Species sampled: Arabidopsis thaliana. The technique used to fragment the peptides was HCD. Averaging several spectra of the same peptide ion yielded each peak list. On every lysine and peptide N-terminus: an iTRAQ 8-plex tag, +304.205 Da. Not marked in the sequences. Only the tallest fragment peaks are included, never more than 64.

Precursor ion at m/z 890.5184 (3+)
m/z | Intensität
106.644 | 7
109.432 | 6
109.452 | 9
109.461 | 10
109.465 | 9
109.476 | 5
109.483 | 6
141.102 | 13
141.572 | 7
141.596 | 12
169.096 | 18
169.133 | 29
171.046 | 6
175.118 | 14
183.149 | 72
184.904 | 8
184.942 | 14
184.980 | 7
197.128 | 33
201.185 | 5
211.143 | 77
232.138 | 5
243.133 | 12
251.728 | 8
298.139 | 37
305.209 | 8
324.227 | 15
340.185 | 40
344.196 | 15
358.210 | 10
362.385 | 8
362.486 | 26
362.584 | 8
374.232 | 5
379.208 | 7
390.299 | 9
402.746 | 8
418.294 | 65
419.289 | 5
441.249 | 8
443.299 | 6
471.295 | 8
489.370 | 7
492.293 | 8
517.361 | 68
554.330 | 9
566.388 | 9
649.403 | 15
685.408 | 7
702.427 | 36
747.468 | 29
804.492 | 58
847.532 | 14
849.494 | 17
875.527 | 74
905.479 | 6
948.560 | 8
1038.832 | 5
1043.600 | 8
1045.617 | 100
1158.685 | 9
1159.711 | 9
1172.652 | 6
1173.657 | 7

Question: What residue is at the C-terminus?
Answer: R (arginine).

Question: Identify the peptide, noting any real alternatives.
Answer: LVMVGAPAEPLELPVFPLIFGR - 99%

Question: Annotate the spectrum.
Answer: {"internal AP-CO": 141.102, "internal AP": 169.096, "internal PV-CO": 169.133, "y1": 175.118, "internal PL-CO": 183.149, "internal PV": 197.128, "internal PL": 211.143, "y2": 232.138, "internal LE": 243.133, "internal PAE": 298.139, "cleaved tag": 305.209, "internal PLI": 324.227, "internal EPL": 340.185, "internal PVF": 344.196, "internal FPL": 358.210, "y3": 379.208, "a1": 390.299, "b1": 418.294, "internal PVFP": 441.249, "internal FPLI": 471.295, "a2": 489.370, "y4": 492.293, "b2": 517.361, "internal PVFPL": 554.330, "y6-NH3": 685.408, "y6": 702.427, "b4": 747.468, "b5": 804.492, "a6": 847.532, "y7": 849.494, "b6": 875.527, "y8": 948.560, "b8": 1043.600, "y9": 1045.617, "y10": 1158.685, "b9": 1172.652, "b9 iso1": 1173.657}

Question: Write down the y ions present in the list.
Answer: y1, y2, y3, y4, y6, y7, y8, y9 and y10.

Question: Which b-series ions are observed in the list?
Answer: b1, b2, b4, b5, b6, b8 and b9.